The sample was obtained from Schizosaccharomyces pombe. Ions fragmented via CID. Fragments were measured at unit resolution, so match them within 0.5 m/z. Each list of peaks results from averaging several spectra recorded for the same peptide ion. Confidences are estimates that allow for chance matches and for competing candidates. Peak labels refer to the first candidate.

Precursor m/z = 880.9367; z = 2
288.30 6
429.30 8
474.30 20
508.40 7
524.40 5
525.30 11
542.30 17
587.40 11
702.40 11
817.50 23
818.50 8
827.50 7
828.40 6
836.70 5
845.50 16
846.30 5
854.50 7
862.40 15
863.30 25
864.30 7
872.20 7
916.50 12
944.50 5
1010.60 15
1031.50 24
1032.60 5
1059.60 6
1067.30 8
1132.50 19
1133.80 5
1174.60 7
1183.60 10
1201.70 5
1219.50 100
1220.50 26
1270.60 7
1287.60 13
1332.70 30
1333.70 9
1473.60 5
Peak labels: 288.30 (y2), 429.30 (b4), 474.30 (y4), 524.40 (b5-H2O), 525.30 (b5-NH3), 542.30 (b5), 587.40 (y5), 702.40 (y6), 817.50 (y7), 818.50 (y7 13C), 827.50 (b8-H2O), 845.50 (b8), 872.20 (precursor-H2O 2+), 916.50 (y8), 944.50 (b9), 1031.50 (y9), 1032.60 (y9 13C), 1059.60 (b10), 1132.50 (y10), 1174.60 (b11), 1201.70 (y11-H2O), 1219.50 (y11), 1220.50 (y11 13C), 1270.60 (b12-NH3), 1287.60 (b12), 1332.70 (y12), 1333.70 (y12 13C), 1473.60 (b14)
Top candidate: SNNLISTDVDDIGEIR (very strong, 99%)
Mods: none
Formula: C72H121N21O30
Theoretical neutral mass: 1759.8588 Da
Cleavages seen: 10 of 15
Organism: Schizosaccharomyces pombe
Stretches of unproven order: S1-L4, G13-E14, I15-R16